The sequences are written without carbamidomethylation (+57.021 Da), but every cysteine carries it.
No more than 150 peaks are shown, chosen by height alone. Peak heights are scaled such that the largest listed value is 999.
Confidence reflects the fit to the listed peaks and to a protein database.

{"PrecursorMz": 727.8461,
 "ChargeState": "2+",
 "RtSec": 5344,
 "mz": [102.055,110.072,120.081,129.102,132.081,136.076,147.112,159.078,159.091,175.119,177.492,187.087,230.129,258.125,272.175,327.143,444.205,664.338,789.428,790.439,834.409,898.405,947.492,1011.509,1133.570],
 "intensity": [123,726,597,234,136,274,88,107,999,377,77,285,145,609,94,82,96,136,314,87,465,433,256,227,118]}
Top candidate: AWWLSM(ox)GEGFVR
Estimated confidence: strong, 90%
Modifications: oxidation on M6 | Calculated monoisotopic mass: 1453.6813 Da | Mass error: -2.5 ppm | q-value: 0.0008 | Order taken from the database: A1-W2, S5-M6, G7-V11
Peaks accounted for: 102.055 -> imm. E | 120.081 -> imm. F | 159.091 -> imm. W | 175.119 -> y1 | 230.129 -> a2 | 258.125 -> b2 | 444.205 -> b3 | 664.338 -> y6 | 834.409 -> y8-CH4SO | 898.405 -> y8 | 947.492 -> y9-CH4SO | 1011.509 -> y9 | 1133.570 -> y10-CH4SO

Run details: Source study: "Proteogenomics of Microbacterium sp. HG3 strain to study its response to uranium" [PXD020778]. In terms of species, the sample is from Microbacterium sp. Recorded for this sample: strain: HG3. The peptides come from proteins digested with trypsin. The spectra were recorded on Q Exactive HF.